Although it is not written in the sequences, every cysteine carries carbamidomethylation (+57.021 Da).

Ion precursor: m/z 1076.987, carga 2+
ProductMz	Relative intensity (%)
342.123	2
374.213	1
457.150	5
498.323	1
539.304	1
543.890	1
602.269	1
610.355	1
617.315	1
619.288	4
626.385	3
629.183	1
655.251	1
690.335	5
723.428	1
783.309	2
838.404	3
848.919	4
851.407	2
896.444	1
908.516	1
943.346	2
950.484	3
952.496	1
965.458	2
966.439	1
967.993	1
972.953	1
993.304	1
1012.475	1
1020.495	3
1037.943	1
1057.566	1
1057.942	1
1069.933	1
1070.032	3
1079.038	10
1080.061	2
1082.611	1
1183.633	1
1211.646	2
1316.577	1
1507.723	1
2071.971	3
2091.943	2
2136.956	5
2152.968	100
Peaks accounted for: 619.288 -> y5 | 690.335 -> y6 | 950.484 -> y8 | 848.919 -> y14++ | 342.123 -> b3 | 457.150 -> b4 | 655.251 -> b6 | 783.309 -> b7 | 943.346 -> b8 | 1316.577 -> b11 | 602.269 -> y5-NH3 | 2152.968 -> precursor
Candidate: DPEDPTQCFLLFANQTEK 90%
Modifications: only the fixed ones
Calculated mass: 2151.9783 Da
Explained intensity: 66%
Bonds covered: 9 of 17
Stretches of unproven order: D1-E3, P5-T6, F9-L10, N14-K18

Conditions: Source species: Bos taurus. Experimental condition: strain: Holstein (donor dams); material: pooled embryos; setting: developed in vivo; time: blastocyst. The proteins had been digested by trypsin. Analysis was carried out on timsTOF Pro.